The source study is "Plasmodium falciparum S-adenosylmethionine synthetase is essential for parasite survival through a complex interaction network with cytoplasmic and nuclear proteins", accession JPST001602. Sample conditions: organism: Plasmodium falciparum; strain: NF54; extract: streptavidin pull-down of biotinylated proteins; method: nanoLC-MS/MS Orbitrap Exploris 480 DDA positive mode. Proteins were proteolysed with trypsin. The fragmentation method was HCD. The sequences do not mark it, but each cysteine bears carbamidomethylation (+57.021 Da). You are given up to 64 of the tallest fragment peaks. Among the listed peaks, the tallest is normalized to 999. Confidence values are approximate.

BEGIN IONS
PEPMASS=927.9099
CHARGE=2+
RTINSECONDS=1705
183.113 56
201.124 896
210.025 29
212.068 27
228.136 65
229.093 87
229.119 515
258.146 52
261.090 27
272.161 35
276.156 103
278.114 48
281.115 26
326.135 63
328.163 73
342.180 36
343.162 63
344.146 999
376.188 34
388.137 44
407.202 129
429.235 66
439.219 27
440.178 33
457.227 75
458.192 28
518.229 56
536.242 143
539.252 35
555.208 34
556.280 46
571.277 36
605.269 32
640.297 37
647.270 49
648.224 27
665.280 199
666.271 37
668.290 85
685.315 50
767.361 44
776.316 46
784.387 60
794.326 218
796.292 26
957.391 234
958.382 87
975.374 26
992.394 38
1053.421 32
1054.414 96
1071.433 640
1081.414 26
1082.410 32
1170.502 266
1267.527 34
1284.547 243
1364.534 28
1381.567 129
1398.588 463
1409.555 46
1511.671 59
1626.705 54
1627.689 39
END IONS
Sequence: DLDINNVNYEEEMEK (firm)
Mass error: +3.4 ppm | Explained intensity: 88% | Cleavages seen: 12 of 14 | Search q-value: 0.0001 | Measured neutral mass: 1853.805 Da | Order taken from the database: D1-L2, E14-K15
Labelled peaks:
y(2): 276.156
y(3): 407.202
y(4): 536.242
y(5): 665.280
y(6): 794.326
y(7): 957.391
y(8): 1071.433
y(9): 1170.502
y(10): 1284.547
y(11): 1398.588
y(12): 1511.671
y(13): 1626.705
b(2): 229.119
b(3): 344.146
b(4): 457.227
b(5): 571.277
b(6): 685.315
b(7): 784.387
y(2)-H2O: 258.146
y(4)-H2O: 518.229
y(5)-H2O: 647.270
y(6)-H2O: 776.316
y(8)-H2O: 1053.421
y(8)-NH3: 1054.414
y(10)-NH3: 1267.527
y(11)-NH3: 1381.567
b(3)-H2O: 326.135
b(4)-H2O: 439.219
b(6)-NH3: 668.290
b(7)-NH3: 767.361
a(2): 201.124
a(4): 429.235
int. IN: 228.136
int. NN: 229.093
int. EM: 261.090
int. NY: 278.114
int. NNV: 328.163
int. INN: 342.180
int. DIN: 343.162
int. EEE: 388.137